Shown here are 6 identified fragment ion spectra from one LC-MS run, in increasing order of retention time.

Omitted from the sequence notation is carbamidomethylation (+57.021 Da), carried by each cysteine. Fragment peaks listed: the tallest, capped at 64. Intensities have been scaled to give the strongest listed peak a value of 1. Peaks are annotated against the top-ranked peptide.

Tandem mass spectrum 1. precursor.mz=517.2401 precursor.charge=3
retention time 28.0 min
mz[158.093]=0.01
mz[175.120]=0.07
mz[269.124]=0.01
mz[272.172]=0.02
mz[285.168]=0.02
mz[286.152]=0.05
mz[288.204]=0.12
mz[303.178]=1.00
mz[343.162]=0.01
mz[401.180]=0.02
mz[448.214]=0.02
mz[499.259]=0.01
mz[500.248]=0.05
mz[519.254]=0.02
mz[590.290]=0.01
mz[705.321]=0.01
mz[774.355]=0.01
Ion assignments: {"y1+ +R": 175.120, "y4+ +SGE": 448.214, "y5+ +A": 519.254, "y6+ +A": 590.290, "y7+ +D": 705.321, "b7+": 774.355, "y1-NH3+": 158.093, "y2-H2O+": 286.152}
ID: ARELCSGADAASGER 90%
Monoisotopic mass: 1548.6951 Da
Intensity explained: 14%
Bonds covered: 6 of 14
Order not fixed by the main ion series: A1-G7, S12-E14

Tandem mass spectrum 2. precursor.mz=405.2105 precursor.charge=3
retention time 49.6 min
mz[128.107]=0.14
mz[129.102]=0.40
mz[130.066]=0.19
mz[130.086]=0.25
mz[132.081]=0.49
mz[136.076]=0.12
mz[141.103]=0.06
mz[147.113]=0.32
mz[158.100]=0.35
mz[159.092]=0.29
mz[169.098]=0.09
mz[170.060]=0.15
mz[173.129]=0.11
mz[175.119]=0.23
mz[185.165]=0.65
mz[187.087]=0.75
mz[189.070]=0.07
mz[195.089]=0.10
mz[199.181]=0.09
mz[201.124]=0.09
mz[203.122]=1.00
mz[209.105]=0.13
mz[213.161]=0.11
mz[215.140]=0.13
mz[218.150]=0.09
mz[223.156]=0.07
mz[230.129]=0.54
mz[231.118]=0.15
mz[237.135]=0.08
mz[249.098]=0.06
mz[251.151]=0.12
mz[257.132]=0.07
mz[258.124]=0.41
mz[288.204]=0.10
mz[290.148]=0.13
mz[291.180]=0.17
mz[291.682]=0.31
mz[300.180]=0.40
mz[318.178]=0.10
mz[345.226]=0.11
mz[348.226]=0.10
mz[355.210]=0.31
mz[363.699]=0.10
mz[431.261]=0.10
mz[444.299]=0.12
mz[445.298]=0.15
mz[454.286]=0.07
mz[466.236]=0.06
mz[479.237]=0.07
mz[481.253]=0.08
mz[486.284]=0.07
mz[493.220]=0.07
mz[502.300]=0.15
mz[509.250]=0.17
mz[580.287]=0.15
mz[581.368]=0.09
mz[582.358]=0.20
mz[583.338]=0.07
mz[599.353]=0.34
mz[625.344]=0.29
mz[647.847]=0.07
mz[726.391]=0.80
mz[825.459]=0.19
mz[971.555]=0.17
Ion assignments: {"y1+ +K": 147.113, "y2+ +A": 218.150, "y3+ +H": 355.210, "y6+ +GNV": 625.344, "y7+ +T": 726.391, "y7++": 363.699, "y8+ +V": 825.459, "b2+ +AW": 258.124, "y1-H2O+": 129.102, "y1-NH3+": 130.086, "y2-NH3+": 201.124, "a2+": 230.129, "imm(W)": 159.092}
ID: AWMVTGNVHAK 99%
Monoisotopic mass: 1212.6074 Da
Intensity explained: 31%
Bonds covered: 7 of 10
Order not fixed by the main ion series: A1-W2, G6-V8

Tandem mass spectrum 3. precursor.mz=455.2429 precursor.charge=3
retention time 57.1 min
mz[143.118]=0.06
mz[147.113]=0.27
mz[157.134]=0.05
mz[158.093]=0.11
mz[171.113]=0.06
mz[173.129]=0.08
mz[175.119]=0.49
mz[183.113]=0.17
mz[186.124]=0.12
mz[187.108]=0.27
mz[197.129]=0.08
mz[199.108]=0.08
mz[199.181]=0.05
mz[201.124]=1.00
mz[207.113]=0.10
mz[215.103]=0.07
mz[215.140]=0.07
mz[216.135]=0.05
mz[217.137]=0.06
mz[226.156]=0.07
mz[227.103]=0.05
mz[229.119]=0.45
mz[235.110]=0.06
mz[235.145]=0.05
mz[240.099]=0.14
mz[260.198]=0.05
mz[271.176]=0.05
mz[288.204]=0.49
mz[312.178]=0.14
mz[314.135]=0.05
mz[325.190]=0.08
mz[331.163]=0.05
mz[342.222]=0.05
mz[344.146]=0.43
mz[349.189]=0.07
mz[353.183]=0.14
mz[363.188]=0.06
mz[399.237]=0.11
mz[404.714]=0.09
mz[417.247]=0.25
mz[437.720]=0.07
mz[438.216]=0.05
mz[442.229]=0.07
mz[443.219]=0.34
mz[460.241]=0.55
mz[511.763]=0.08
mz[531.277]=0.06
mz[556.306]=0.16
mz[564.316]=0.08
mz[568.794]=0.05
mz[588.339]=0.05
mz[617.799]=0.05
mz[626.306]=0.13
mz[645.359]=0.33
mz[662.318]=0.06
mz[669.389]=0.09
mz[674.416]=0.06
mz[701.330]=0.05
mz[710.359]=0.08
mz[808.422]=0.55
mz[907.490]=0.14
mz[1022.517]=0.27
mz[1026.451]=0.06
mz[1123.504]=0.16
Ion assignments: {"y1+ +K": 147.113, "y3+ +SE": 363.188, "y4+ +P": 460.241, "y5+ +K": 588.339, "y6+ +G": 645.359, "y7+ +Y": 808.422, "y7++": 404.714, "y8+ +V": 907.490, "y9+ +D": 1022.517, "y9++": 511.763, "b2+ +ID": 229.119, "y4-H2O+": 442.229, "y4-NH3+": 443.219, "a2+": 201.124, "GK internal": 186.124, "DV-CO internal": 187.108, "DV internal": 215.103, "KP internal": 226.156, "PSE internal": 314.135, "DID internal": 344.146, "YGK internal": 349.189}
ID: IDIDVYGKPSEK 99%
Monoisotopic mass: 1362.7031 Da
Intensity explained: 55%
Bonds covered: 9 of 11
Order not fixed by the main ion series: I1-D2, S10-E11

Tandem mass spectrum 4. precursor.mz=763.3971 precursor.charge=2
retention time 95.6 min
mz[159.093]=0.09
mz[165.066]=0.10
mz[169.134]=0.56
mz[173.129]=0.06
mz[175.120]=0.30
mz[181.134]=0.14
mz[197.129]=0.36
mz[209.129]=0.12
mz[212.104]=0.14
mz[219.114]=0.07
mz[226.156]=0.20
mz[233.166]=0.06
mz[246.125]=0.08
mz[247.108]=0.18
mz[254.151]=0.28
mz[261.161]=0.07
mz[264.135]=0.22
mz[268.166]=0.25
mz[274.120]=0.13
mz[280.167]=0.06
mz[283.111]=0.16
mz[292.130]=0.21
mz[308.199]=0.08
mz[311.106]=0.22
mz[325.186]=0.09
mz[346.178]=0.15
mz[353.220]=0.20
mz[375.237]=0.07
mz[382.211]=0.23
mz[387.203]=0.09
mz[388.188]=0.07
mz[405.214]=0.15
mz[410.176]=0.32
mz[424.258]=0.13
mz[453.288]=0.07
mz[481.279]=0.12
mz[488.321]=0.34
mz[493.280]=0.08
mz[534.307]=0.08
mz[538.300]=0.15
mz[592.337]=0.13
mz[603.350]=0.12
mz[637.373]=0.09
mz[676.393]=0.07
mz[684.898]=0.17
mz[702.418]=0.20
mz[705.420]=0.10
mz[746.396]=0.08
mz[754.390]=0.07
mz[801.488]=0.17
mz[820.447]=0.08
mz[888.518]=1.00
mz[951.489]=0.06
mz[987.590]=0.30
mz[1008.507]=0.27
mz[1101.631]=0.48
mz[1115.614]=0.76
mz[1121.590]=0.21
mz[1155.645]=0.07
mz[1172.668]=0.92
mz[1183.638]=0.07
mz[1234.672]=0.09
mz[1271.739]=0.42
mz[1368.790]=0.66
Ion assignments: {"y6+": 592.337, "y7+ +I": 705.420, "y8+ +D": 820.447, "y9+ +M": 951.489, "y10+ +G": 1008.507, "y11+ +L": 1121.590, "y12+ +I": 1234.672, "b2+ +QY": 292.130, "b3+ +I": 405.214, "b2-H2O+": 274.120, "b3-H2O+": 387.203, "b3-NH3+": 388.188, "a2+": 264.135, "p-H2O++": 754.390}
ID: QYILGMDIGTTSVK 90%
Monoisotopic mass: 1524.7858 Da
Intensity explained: 14%
Bonds covered: 7 of 13
Protein match: Sedoheptulokinase (101739194, A0A8R2AKZ8)
Residues: 7-20
Organism: Bombyx mori
Order not fixed by the main ion series: Q1-Y2, G9-K14

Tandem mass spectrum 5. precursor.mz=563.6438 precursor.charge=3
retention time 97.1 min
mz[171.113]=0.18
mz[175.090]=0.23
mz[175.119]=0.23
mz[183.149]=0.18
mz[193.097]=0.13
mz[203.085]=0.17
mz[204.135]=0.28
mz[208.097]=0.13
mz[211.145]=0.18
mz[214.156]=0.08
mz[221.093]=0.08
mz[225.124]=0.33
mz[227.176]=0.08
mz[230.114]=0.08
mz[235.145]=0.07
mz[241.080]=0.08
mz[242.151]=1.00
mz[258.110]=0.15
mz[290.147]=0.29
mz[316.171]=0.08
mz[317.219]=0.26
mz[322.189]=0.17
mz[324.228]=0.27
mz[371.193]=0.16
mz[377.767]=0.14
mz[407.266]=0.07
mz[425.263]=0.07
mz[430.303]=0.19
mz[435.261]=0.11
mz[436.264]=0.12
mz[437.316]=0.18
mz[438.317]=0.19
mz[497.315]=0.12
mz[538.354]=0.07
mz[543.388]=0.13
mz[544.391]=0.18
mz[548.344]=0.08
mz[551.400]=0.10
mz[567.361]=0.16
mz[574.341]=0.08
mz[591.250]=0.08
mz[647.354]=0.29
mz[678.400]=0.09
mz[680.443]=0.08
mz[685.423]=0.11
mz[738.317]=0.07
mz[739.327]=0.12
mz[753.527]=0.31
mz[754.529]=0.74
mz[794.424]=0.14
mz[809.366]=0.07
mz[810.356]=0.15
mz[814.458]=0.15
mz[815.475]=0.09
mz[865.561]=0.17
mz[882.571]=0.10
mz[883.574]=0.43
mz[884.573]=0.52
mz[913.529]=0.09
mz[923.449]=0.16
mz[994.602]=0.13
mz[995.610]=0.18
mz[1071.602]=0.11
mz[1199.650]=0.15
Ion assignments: {"y1+ +R": 175.119, "y3+ +LH": 425.263, "y4+ +I": 538.354, "y5+ +F": 685.423, "y6+ +E": 814.458, "y7+ +V": 913.529, "y9+ +GT": 1071.602, "y11+ +GA": 1199.650, "b2+ +AV": 171.113}
ID: AVGYVGAGTVEFILHR 90%
Monoisotopic mass: 1687.9046 Da
Intensity explained: 10%
Bonds covered: 9 of 15
Order not fixed by the main ion series: A1-V2, G3-V5, G6-A7, G8-T9, L14-H15
Probable co-eluting peptide: LQEPILLLGK, 2+, precursor 562.36. Ions: y2+ 204.135, b2+ 242.151, y3+ 317.219, b3+ 371.193, y4+ 430.303, y5+ 543.388, y7+ 753.527, y8+ 882.571

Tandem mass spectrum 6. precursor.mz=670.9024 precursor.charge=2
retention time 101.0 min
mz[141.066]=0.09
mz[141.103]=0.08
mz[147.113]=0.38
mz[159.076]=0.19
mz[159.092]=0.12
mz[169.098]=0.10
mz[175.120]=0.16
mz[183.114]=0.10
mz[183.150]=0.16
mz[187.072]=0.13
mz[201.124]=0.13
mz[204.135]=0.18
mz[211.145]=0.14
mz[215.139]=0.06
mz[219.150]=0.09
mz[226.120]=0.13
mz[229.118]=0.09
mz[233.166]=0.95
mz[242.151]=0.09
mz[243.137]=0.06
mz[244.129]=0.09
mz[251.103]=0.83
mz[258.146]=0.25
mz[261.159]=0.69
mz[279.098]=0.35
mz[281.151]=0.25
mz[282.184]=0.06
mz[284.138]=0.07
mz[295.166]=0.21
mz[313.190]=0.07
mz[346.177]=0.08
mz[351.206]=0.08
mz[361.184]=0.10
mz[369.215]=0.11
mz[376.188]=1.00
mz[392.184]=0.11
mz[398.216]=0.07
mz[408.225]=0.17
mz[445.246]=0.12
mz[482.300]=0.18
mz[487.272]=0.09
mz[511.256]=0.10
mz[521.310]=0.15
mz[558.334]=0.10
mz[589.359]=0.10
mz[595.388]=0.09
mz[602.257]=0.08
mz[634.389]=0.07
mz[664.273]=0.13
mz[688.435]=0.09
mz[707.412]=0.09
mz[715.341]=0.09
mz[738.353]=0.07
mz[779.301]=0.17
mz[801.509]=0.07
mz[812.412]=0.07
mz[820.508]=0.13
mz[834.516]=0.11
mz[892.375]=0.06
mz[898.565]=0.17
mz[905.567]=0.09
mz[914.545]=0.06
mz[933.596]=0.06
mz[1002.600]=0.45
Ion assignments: {"y1+ +K": 147.113, "y2+ +N": 261.159, "y3+ +F": 408.225, "y4+ +L": 521.310, "y5+ +L": 634.389, "y7+ +SL": 834.516, "y9+ +PA": 1002.600, "b7+": 707.412, "y2-NH3+": 244.129, "a2+": 183.114, "PASL internal": 369.215, "PASLL internal": 482.300}
ID: (-17.03)-QVKPASLLLFNK 99%
Monoisotopic mass: 1339.7864 Da
Intensity explained: 23%
Bonds covered: 7 of 11
Order not fixed by the main ion series: Q1-K3, P4-A5, S6-L7

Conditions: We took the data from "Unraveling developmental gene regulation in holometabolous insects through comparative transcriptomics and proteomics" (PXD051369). Taxonomy: Bombyx mori. Recorded for this sample: material: whole animal; time: pupa, day 3 post-pupation; stage: pupa. Enzymatic digestion was performed using trypsin. Fragmentation was carried out by HCD, with Orbitrap Exploris 480 as the instrument.